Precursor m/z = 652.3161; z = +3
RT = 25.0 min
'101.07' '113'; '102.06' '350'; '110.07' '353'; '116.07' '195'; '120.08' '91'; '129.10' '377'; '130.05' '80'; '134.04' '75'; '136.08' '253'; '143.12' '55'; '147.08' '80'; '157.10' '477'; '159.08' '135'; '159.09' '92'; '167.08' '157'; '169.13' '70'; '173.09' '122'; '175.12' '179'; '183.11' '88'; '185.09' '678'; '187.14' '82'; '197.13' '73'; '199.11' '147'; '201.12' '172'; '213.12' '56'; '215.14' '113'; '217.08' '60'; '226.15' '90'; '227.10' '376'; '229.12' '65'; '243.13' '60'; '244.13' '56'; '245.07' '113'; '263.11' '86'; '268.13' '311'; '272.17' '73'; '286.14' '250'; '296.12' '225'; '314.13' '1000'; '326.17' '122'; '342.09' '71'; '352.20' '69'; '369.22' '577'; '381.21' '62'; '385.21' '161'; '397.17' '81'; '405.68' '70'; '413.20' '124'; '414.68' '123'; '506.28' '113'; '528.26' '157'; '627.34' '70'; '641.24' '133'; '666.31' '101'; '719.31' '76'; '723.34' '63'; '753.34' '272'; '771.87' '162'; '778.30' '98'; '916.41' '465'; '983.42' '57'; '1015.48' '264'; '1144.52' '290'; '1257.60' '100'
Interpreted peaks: imm(E) = 102.06, imm(H) = 110.07, imm(Y) = 136.08, a2 = 157.10, b2-H2O = 167.08, internal-VP-CO = 169.13, y1 = 175.12, b2 = 185.09, internal-TL-CO = 187.14, internal-VP = 197.13, internal-PE-CO = 199.11, internal-EV-CO = 201.12, internal-TL = 215.14, internal-PE = 227.10, internal-EV = 229.12, internal-LE = 243.13, y2 = 272.17, a3 = 286.14, b3-H2O = 296.12, b3 = 314.13, internal-PEV = 326.17, y3-NH3 = 352.20, y3 = 369.22, a4 = 385.21, b4 = 413.20, y4 = 506.28, internal-PSTLE = 528.26, internal-PSTLEV = 627.34, y5 = 666.31, y12^2 = 723.34, y6 = 753.34, y13^2 = 771.87, y7 = 916.41, y8 = 1015.48, y9 = 1144.52, y10 = 1257.60
Assignment: SPEVPSTLEVYSC[Carbamidomethyl]HPPR
How sure: firm
Modified residues: carbamidomethylation on C13
Elemental formula: C85H131N23O28S
Mass error: +0.5 ppm
Intensity explained: 73%
Bond coverage: 14 of 16
Organism: Homo sapiens

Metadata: organism=Homo sapiens. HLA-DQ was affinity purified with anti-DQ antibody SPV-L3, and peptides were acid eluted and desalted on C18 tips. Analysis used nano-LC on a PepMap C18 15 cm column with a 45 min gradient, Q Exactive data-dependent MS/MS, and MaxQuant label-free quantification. Recorded for this sample: strain: EBV-transformed B-lymphoblastoid cell line; material: cells; medium: RPMI with 10% fetal calf serum; extract: HLA-DQ bound peptides, anti-DQ affinity purification and acid elution; method: nano-LC C18, Q Exactive data-dependent acquisition, positive mode. The experiment used HCD for fragmentation.